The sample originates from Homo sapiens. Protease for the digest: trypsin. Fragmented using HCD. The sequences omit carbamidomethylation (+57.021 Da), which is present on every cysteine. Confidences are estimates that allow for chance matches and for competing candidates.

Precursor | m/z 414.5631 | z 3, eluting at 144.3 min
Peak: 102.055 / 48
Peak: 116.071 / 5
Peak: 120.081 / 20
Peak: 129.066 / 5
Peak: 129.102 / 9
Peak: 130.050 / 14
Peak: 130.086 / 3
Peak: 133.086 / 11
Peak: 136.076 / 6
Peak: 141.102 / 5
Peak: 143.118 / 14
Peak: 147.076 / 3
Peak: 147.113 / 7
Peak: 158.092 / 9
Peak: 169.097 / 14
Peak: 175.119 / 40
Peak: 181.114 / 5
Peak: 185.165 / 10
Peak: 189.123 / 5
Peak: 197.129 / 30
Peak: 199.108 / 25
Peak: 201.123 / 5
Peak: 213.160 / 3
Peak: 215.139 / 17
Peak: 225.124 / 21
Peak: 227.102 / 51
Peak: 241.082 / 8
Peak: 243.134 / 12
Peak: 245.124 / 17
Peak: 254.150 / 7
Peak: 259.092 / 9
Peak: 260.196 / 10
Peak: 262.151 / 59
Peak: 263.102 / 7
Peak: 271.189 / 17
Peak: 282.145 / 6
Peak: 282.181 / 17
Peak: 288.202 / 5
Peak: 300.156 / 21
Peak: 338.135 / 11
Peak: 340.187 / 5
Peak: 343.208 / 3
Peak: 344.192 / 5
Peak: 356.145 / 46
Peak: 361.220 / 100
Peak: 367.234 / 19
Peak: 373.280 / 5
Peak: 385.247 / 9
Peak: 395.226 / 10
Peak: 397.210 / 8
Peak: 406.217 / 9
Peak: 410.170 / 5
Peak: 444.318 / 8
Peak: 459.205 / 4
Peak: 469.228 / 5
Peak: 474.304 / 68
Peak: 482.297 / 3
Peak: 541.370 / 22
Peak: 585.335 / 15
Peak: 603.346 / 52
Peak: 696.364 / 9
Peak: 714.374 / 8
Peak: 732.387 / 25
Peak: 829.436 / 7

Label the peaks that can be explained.
175.12 -> y(1) +R | 262.15 -> y(2) +S | 361.22 -> y(3) +V | 181.11 -> y(3)++ | 474.30 -> y(4) +L | 603.35 -> y(5) +E | 732.39 -> y(6) +E | 829.44 -> y(7) +P | 243.13 -> b(2) +EL | 300.16 -> b(3) +G | 158.09 -> y(1)-NH3 | 245.12 -> y(2)-NH3 | 343.21 -> y(3)-H2O | 344.19 -> y(3)-NH3 | 585.34 -> y(5)-H2O | 714.37 -> y(6)-H2O | 406.22 -> y(7)-H2O++ | 225.12 -> b(2)-H2O | 282.15 -> b(3)-H2O | 395.23 -> b(4)-H2O | 102.06 -> a(1) | 215.14 -> a(2) | 185.17 -> int. LV-CO | 199.11 -> int. PE-CO | 213.16 -> int. LV | 227.10 -> int. PE | 241.08 -> int. EE-H2O | 259.09 -> int. EE | 338.14 -> int. PEE-H2O | 340.19 -> int. LPE | 356.15 -> int. PEE | 397.21 -> int. GLPE | 469.23 -> int. LPEE

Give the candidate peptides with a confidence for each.
ELGLPEELVSR [0.99]

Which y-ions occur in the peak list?
y1, y2, y3, y4, y5, y6 and y7.

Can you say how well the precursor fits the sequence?
Referenced to the computed m/z of 414.5627, the error is +0.9 ppm.

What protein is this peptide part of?
GMP synthase [glutamine-hydrolyzing] (GMPS, P49915), residues 425 to 435.

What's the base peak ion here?
That's y(3) at m/z 361.220, in other words the last 3 residues (VSR), charge 1+.